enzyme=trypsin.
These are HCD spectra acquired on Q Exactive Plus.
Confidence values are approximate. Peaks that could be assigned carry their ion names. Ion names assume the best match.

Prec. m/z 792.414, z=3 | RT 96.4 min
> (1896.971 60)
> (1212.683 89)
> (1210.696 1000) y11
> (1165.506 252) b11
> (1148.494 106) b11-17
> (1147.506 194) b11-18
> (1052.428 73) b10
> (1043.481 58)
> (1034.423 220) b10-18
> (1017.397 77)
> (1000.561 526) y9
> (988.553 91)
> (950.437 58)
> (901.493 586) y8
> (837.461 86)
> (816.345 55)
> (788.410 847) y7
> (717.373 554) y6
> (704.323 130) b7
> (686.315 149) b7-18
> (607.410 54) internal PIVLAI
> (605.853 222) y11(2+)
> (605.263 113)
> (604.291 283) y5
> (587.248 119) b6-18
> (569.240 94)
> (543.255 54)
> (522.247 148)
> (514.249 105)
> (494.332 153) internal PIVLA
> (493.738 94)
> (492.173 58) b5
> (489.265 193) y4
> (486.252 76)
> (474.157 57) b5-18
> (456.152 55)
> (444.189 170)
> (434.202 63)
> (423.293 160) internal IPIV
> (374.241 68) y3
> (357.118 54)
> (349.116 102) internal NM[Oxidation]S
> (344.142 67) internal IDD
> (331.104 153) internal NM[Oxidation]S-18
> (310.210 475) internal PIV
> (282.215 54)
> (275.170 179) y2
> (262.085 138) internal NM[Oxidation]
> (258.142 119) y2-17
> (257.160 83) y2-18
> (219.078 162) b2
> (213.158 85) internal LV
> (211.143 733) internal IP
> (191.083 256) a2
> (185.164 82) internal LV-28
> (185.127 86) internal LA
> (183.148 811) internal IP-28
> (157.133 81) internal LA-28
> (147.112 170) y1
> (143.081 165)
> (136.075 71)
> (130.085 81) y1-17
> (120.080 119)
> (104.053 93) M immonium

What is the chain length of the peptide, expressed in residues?
Residue count: 22.

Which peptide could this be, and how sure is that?
1. SMDGTLVNM[Oxidation]SIPIVLAIDDVQK | high

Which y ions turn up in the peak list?
y1, y2, y3, y4, y5, y6, y7, y8, y9 and y11.

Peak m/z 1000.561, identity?
What appears at m/z 1000.561 is y9, namely the last 9 residues (VLAIDDVQK), charge 1+.